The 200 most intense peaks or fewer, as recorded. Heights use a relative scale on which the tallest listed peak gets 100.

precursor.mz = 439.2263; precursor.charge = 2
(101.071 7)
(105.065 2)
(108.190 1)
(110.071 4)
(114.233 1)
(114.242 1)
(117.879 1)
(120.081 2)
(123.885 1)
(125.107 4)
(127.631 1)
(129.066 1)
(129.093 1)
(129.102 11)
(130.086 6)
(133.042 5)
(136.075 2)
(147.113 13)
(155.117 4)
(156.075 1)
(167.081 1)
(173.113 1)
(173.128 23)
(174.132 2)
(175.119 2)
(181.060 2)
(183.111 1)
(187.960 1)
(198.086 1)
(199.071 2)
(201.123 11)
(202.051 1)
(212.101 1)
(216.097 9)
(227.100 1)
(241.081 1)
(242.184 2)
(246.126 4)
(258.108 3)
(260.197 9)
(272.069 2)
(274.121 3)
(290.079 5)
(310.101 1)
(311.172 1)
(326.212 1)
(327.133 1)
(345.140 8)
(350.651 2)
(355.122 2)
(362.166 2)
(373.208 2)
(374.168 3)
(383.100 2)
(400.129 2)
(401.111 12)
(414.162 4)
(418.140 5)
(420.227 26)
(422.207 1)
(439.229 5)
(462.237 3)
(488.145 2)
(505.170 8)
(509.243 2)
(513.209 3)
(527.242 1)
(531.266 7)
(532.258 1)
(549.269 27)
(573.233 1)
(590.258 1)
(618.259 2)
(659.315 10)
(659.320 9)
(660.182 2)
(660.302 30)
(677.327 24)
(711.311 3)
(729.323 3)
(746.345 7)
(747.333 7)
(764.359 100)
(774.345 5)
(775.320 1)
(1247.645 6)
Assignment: LSQEC[+57.0215]LK
Estimated confidence: almost certain
Chemical formula: C36H64N10O13S; Monoisotopic mass: 876.4375 Da; Error: +0.6 ppm; Matched intensity: 75%; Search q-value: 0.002; Observed mass: 876.438 Da; Order not fixed by the main ion series: none
Ion assignments: 101.071 [immonium Q]; 129.102 [y1-H2O]; 130.086 [y1-NH3]; 133.042 [immonium C(cam)]; 147.113 [y1]; 173.128 [a2]; 174.132 [a2+i]; 183.111 [b2-H2O]; 198.086 [SQ-H2O internal]; 201.123 [b2]; 216.097 [SQ internal]; 242.184 [y2-H2O]; 246.126 [C[+57.0215]L-CO internal]; 258.108 [QE internal]; 260.197 [y2]; 272.069 [EC[+57.0215]-H2O internal]; 274.121 [C[+57.0215]L internal]; 290.079 [EC[+57.0215] internal]; 311.172 [b3-H2O]; 345.140 [SQE internal]; 374.168 [y6-NH3^2]; 400.129 [QEC[+57.0215]-H2O internal]; 418.140 [QEC[+57.0215] internal]; 420.227 [y3]; 505.170 [SQEC[+57.0215] internal]; 549.269 [y4]; 590.258 [a5]; 618.259 [b5]; 659.320 [y5-H2O]; 660.302 [y5-NH3]; 677.327 [y5]; 746.345 [y6-H2O]; 747.333 [y6-NH3]; 764.359 [y6]

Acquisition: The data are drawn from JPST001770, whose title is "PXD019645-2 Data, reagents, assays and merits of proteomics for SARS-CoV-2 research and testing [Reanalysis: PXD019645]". Digestion was done with trypsin. Instrument | Orbitrap Fusion Lumos.